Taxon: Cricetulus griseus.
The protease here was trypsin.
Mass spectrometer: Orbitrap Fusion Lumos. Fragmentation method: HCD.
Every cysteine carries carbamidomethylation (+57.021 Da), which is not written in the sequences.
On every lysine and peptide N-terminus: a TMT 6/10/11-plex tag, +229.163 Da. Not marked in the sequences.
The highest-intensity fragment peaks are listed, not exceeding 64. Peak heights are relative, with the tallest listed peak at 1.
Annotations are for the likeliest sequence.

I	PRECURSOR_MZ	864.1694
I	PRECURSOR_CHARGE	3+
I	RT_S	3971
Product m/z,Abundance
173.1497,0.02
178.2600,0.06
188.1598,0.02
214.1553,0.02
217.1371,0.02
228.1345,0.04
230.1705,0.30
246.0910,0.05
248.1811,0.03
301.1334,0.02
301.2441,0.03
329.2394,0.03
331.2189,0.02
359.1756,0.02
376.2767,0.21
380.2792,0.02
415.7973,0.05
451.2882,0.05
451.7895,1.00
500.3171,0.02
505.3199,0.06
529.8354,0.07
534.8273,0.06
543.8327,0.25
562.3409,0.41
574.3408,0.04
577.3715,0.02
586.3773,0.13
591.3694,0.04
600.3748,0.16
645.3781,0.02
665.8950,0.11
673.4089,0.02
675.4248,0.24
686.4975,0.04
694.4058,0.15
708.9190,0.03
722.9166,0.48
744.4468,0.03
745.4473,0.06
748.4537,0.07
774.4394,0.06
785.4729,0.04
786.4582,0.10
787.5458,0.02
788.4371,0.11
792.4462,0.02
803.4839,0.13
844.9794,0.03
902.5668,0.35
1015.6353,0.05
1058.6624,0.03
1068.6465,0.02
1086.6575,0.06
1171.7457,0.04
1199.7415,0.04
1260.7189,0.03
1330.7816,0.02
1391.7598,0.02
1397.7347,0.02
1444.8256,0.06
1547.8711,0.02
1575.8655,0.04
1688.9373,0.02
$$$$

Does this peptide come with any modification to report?
No, none.

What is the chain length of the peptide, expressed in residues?
18 residues in total.

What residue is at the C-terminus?
K = lysine.

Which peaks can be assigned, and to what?
y1: 376.28
y2: 505.32
y3: 562.34
y4: 675.42
y5: 803.48
y7: 1015.64
y10: 1260.72
y11: 1391.76
b1: 329.24
b2: 686.50
b3: 787.55
b4: 902.57
b4^2: 451.79
b5^2: 500.32
b6: 1086.66
b6^2: 543.83
b7: 1199.74
b7^2: 600.37
b8: 1330.78
b8^2: 665.90
b9^2: 694.41
b10: 1444.83
b10^2: 722.92
b11: 1575.87
b11^2: 788.44
b12: 1688.94
b12^2: 844.98
y5-H2O: 785.47
y5-NH3: 786.46
b6-H2O: 1068.65
b6-H2O^2: 534.83
b7-H2O^2: 591.37
a1: 301.24
a6: 1058.66
a7: 1171.75
a11: 1547.87
internal-VQ: 228.13
internal-MGG: 246.09
internal-IMGG: 359.18
internal-KTD: 574.34
cleaved tag: 230.17

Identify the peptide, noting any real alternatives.
1. VKTDPSIMGGMIVQIGEK (secure)

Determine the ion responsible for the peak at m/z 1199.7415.
m/z 1199.7415 represents b7, namely the first 7 residues (VKTDPSI), charge 1+.